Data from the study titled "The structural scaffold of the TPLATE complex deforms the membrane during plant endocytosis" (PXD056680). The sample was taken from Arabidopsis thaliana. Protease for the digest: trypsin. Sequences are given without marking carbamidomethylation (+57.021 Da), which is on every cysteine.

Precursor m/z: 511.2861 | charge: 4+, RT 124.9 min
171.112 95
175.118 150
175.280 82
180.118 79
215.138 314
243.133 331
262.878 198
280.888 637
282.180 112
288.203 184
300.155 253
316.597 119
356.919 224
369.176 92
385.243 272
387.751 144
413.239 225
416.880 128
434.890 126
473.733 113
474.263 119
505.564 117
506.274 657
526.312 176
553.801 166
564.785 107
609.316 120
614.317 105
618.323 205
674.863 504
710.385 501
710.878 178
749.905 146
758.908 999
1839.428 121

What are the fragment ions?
{"171.112": "int GI", "215.138": "a2", "243.133": "b2", "282.180": "int IPA", "300.155": "b3", "385.243": "a4", "413.239": "b4", "506.274": "y14+++", "553.801": "y10++", "609.316": "y11-H2O++", "618.323": "y11++", "674.863": "y12++", "710.385": "y13++"}

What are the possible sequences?
LEGIIPALETSHALAHLEK (0.99)

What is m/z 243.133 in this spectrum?
The annotation at m/z 243.133 is b2, which stands for the first 2 residues (LE), charge 1+.

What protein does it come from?
Tryptophan synthase beta chain 2, chloroplastic (TSB2, P25269), residues 425 to 443; the same sequence is also encoded elsewhere (other genes: 6).

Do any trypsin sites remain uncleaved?
There are none.